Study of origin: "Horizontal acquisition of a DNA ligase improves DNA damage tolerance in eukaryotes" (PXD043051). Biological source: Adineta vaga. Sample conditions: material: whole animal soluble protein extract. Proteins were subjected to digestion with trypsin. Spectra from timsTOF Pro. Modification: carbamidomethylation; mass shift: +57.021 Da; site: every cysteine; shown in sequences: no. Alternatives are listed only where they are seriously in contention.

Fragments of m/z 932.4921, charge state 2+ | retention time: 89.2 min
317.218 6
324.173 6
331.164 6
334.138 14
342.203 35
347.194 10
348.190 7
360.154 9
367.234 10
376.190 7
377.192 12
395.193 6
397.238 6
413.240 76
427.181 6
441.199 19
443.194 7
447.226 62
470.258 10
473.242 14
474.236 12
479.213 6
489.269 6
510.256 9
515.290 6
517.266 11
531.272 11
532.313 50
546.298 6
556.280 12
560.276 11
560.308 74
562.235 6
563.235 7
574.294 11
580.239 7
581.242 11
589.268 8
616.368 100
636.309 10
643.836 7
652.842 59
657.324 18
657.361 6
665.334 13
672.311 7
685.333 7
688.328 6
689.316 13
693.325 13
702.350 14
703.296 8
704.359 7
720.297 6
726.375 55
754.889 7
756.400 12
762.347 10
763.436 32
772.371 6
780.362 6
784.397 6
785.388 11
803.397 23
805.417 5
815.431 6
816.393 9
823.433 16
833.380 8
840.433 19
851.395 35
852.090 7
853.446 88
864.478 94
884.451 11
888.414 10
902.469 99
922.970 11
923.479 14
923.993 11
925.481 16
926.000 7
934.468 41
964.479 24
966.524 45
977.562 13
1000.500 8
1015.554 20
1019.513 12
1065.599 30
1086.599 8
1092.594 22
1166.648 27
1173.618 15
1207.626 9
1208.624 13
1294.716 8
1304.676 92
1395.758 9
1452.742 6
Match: AILDFPDDITFPTTAVK [99%]
Chemical formula: C87H134N18O27; Calculated mass: 1862.9666 Da; Mass error: +1.6 ppm; Matched intensity: 48%; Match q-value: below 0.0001
Fragment matches: 317.218: y(3) | 616.368: y(6) | 763.436: y(7) | 864.478: y(8) | 977.562: y(9) | 1092.594: y(10) | 1207.626: y(11) | 1304.676: y(12) | 652.842: y(12)^2 | 726.375: y(13)^2 | 840.433: y(15)^2 | 413.240: b(4) | 560.308: b(5) | 657.361: b(6) | 1000.500: b(9) | 643.836: y(12)-H2O^2 | 532.313: a(5) | 923.479: prec-H2O^2 | 342.203: internal ILD | 360.154: internal DFP | 376.190: internal LDF | 441.199: internal PDDI | 447.226: internal TFPT | 470.258: internal PTTAV | 473.242: internal LDFP | 489.269: internal ILDF | 689.316: internal PDDITF | 1208.624: y(11) 13C
Likely interfering peptide: YGPFDLSAIPIGAYEPR, charge 2, m/z 933.48; its peaks: 580.239: b(5) | 693.325: b(6) | 780.362: b(7) | 805.417: y(7) | 851.395: b(8) | 902.469: y(8) | 964.479: b(9) | 1015.554: y(9) | 1086.599: y(10)